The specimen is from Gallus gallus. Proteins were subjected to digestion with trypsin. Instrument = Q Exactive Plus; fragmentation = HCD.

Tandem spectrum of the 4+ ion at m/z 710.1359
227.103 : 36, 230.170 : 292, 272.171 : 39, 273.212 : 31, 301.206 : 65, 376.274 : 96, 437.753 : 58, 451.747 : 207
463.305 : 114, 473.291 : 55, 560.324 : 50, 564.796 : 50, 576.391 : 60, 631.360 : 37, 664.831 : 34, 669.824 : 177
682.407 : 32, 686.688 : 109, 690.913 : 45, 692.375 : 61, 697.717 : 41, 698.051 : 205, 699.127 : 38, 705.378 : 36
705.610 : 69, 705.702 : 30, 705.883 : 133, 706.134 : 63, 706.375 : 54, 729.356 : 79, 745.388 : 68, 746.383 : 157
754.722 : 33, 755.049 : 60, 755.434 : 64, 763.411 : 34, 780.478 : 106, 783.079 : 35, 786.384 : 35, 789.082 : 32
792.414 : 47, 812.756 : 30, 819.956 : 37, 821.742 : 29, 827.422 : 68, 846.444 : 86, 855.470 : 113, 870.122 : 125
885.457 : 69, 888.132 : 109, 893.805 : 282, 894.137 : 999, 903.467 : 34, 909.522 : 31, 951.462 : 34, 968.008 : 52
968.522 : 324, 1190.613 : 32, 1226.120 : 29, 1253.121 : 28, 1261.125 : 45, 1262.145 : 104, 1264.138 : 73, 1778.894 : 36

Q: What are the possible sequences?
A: (tmt)-ATASADRPEAEENK(tmt)EGFLSK(tmt) (confidence 99%)

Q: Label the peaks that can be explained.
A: int. PE (227.103), tag ion (230.170), a1 (273.212), b1 (301.206), y1 (376.274), b7^2 (451.747), y2 (463.305), b3 (473.291), b4 (560.324), b9^2 (564.796), y3 (576.391), b5 (631.360), b11^2 (664.831), y8-17^2 (682.407), b15^3 (686.688), y8^2 (690.913), y14^3 (698.051), b16^3 (705.702), precursor-17^4 (705.883), precursor-17^4 13C (706.134), b12^2 (729.356), b6 (746.383), b17^3 (754.722), y9^2 (755.434), y5 (780.478), b13^2 (786.384), y17^3 (789.082), b18^3 (792.414), y18^3 (812.756), y10^2 (819.956), y19^3 (846.444), y11^2 (855.470), b7-17 (885.457), y6 (909.522), y13^2 (968.522)

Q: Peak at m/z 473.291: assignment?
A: Identity of m/z 473.291: b3 - the first 3 residues (ATA), charge 1+.

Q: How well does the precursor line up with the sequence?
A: With a calculated m/z of 710.1367, the error comes to -1.1 ppm.

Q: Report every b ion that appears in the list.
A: b1, b3, b4, b5, b6, b7, b9, b11, b12, b13, b15, b16, b17 and b18.

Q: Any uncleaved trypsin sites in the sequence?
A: 1 altogether: after K14.